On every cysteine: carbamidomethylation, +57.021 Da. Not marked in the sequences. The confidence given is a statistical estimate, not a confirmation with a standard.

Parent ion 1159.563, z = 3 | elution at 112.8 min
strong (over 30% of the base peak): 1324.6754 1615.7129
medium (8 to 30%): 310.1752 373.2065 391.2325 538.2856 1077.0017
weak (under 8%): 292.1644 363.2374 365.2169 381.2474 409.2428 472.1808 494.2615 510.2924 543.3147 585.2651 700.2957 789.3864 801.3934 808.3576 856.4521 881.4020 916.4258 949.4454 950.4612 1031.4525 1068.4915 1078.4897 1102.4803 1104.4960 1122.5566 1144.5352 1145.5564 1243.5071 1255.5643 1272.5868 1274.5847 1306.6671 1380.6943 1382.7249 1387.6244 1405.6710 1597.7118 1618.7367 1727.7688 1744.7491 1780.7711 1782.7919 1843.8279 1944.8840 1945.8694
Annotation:
  373.2065 y3+
  543.3147 y5+
  801.3934 y7+
  916.4258 y8+
  1031.4525 y9+
  1144.5352 y10+
  1272.5868 y11+
  1387.6244 y12+
  1615.7129 y14+
  808.3576 y14++
  1744.7491 y15+
  1843.8279 y16+
  1944.8840 y17+
  1255.5643 y11-NH3+
  1597.7118 y14-H2O+
  585.2651 internal PMDQL
  700.2957 internal PMDQLD
Putative peptide: SEGSFLLTTFPRPVTVEPMDQLDDEEGLPEK
Match probability: 0.90
Next best: none
Formula: C153H238N36O54S
Monoisotopic mass: 3475.6705 Da
Observed mass: 3475.667 Da
Residues whose order the peaks leave open: S1-V14, P18-M19, G27-L28, P29-K31

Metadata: Sample: Homo sapiens. Sample conditions: strain: K562; treatment: none (nuclear proteome); extract: nuclear extract, FASP digest; method: label-free, SAX fractionation; fraction: SAX pH 3. Fragment ions were generated by HCD.